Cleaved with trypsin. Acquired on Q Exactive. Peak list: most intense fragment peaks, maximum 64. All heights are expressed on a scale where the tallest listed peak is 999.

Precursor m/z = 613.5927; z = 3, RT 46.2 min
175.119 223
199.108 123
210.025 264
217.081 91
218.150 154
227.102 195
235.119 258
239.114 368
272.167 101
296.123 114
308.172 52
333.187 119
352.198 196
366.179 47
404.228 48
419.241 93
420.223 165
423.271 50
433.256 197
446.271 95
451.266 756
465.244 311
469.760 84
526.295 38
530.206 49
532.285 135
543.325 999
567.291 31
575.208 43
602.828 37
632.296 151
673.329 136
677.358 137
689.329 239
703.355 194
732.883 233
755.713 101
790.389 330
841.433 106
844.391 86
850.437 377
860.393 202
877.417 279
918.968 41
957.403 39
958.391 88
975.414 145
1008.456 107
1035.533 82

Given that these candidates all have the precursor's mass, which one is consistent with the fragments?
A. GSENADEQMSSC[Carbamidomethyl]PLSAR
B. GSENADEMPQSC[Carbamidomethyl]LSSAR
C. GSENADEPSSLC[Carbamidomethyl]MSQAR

Best fit: A
Matched b and y ion counts: 9 for A, 3 for B and 1 for C.

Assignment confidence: near certain, 99%
Peak labels:
y5: 543.325
y7: 790.389
y8: 877.417
y1: 175.119
y8-NH3: 860.393
y6: 703.355
y3: 333.187
y9: 1008.456
y5++: 272.167
y4: 446.271
y5-NH3: 526.295